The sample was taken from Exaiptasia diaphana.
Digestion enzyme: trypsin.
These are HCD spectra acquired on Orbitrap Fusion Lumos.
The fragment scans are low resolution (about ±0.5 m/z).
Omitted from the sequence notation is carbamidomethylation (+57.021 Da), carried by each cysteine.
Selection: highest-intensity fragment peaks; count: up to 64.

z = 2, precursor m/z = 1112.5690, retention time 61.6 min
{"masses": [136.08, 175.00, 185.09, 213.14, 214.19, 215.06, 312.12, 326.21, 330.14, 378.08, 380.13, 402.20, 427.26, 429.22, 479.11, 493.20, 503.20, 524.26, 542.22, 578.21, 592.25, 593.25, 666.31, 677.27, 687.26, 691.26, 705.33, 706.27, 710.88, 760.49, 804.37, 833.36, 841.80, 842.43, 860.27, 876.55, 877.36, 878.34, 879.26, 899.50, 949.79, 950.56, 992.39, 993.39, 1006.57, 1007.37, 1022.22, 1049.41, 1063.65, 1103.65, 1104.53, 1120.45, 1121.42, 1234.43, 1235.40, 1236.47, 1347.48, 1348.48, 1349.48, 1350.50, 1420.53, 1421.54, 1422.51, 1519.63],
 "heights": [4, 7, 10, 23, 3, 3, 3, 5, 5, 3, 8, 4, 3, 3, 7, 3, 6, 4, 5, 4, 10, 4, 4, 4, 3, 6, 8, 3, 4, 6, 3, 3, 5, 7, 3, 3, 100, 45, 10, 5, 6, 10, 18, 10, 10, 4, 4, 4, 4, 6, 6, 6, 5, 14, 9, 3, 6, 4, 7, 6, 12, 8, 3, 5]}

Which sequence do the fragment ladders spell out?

Charge 2+ and m/z 1112.5690 put the neutral mass of the precursor at 2223.123 Da.

Start at 19.018 (water plus a proton) and follow the y series from the C-terminus:
y1 175.00: +155.98 = R
y(n) 402.20: +227.20 = possibly A + R, or K/Q + V, or L/I + N (order not shown)
y(n) 503.20: +101.00 = T
y(n) 666.31: +163.11 = Y
y(n) 877.36: +211.05 = possibly N + P (order not shown)
y(n) 992.39: +115.03 = D
y(n) 1120.45: +128.06 = K/Q
y(n) 1234.43: +113.98 = N
y(n) 1349.48: +115.05 = D
y(n) 1420.53: +71.05 = A
y(n) 1519.63: +99.10 = V
How far from the last y ion to MH+? 704.50 = a stretch of undetermined residues

Starting from a proton (1.007), the b series reads from the N-terminus:
b2 213.14: +212.13 = possibly D + P, or L/I + V (order not shown)
b3 326.21: +113.07 = L/I
b4 427.26: +101.05 = T
b5 542.22: +114.96 = D
b6 705.33: +163.11 = Y
b7 804.37: +99.04 = V
b(n) 1347.48: +543.11 = a stretch of undetermined residues

That gives (212.13 Da)LTDYVADN(K/Q)D(211.05 Da)YT(227.20 Da)R; these steps do not settle the rest. L stands for leucine or isoleucine, which have the same mass.

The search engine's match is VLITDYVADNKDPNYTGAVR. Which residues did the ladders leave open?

Gap 212.13 -> VL (212.152)
Gap 211.05 -> PN (211.096)
Gap 227.20 -> GAV (227.127)
Its calculated mass is 2223.117 Da, and the precursor gives 2223.123.

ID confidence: 0.99
Identified fragments:
136.08 → imm Y
175.00 → y1
185.09 → a2
213.14 → b2
326.21 → b3
402.20 → y4
427.26 → b4
503.20 → y5
524.26 → b5-H2O
542.22 → b5
666.31 → y6
677.27 → a6
687.26 → b6-H2O
705.33 → b6
706.27 → b6 isotope
710.88 → y13(2+)
804.37 → b7
841.80 → y15(2+)
860.27 → y8-NH3
877.36 → y8
878.34 → y8 isotope
899.50 → y16(2+)
992.39 → y9
993.39 → y9 isotope
1006.57 → y18(2+)
1120.45 → y10
1121.42 → y10 isotope
1234.43 → y11
1235.40 → y11 isotope
1347.48 → b12
1348.48 → b12 isotope
1349.48 → y12
1350.50 → y12 isotope
1420.53 → y13
1421.54 → y13 isotope
1519.63 → y14